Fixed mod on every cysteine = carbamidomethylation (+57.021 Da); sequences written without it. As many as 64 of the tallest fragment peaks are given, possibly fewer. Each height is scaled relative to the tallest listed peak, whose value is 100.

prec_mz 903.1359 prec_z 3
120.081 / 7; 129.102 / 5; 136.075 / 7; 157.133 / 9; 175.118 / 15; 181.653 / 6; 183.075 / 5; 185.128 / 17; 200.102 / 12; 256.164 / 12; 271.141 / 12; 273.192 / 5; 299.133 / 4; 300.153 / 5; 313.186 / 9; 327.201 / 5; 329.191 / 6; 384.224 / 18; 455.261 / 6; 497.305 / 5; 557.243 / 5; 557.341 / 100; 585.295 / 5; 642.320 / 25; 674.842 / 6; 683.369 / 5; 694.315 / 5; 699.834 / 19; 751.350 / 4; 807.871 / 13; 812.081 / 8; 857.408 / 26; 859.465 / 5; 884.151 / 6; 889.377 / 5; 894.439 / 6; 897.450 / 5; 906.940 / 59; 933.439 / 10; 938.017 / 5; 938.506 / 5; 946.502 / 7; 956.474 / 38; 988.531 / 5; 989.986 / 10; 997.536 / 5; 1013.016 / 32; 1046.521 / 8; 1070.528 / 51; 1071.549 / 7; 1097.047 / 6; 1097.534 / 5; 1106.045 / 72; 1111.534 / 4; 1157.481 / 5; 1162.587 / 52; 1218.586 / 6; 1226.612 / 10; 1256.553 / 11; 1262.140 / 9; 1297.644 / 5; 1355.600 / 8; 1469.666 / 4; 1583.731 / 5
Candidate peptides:
1. IAAQLADLVVVTDDNPRDEDPTAIR (confident)
Modified residues: none | Elemental formula: C115H191N33O42 | Monoisotopic mass: 2706.3824 Da | Share of listed intensity explained: 75% | Backbone bonds with an ion: 16 of 24 | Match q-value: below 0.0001 | From protein: UDP-N-acetylmuramoyl-L-alanyl-D-glutamate--2,6-diaminopimelate ligase (murE, P9WJL3) | Position in protein: 435-459
Peaks accounted for: 175.118 is y1; 557.341 is y5; 585.295 is y10++; 642.320 is y11++; 699.834 is y12++; 807.871 is y14++; 857.408 is y15++; 906.940 is y16++; 956.474 is y17++; 1013.016 is y18++; 1070.528 is y19++; 1106.045 is y20++; 1162.587 is y21++; 1226.612 is y22++; 1262.140 is y23++; 1297.644 is y24++; 185.128 is b2; 256.164 is b3; 384.224 is b4; 497.305 is b5; 683.369 is b7; 1097.047 is y20-H2O++; 1097.534 is y20-NH3++; 157.133 is a2; 897.450 is precursor-NH3+++; 200.102 is internal AQ; 271.141 is internal AAQ; 300.153 is internal LAD; 313.186 is internal AQL

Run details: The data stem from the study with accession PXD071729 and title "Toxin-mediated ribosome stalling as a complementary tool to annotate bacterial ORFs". In terms of species, the sample is from Mycobacterium tuberculosis H37Rv. The digestion used trypsin. Recorded on Orbitrap Eclipse.